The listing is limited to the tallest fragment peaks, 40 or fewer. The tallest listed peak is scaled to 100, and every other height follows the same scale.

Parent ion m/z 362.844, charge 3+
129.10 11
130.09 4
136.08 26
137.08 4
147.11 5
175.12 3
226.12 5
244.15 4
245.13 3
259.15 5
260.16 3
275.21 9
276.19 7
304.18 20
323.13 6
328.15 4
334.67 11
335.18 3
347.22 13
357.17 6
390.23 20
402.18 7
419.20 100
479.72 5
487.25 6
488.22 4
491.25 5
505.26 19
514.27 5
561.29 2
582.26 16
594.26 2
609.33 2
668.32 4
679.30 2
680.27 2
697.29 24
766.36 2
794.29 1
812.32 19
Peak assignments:
y1: 147.11
y2: 275.21
y3: 390.23
y4: 505.26
y5: 668.32
y5 2+: 334.67
b2: 304.18
b3: 419.20
b4: 582.26
b5: 697.29
b6: 812.32
y1-H2O: 129.10
y1-NH3: 130.09
y4-H2O: 487.25
b3-NH3: 402.18
b5-NH3: 680.27
b6-H2O: 794.29
p-NH3 3+: 357.17
Y immonium: 136.08
Potential peptides: {"RFDYDDKK": "99%"}
Modified residues: none
Elemental formula: C48H71N13O16
Theoretical neutral mass: 1085.5142 Da
Precursor neutral mass: 1085.510 Da
Order not shown by the fragments: R1-F2

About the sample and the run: Proteins were subjected to digestion with trypsin.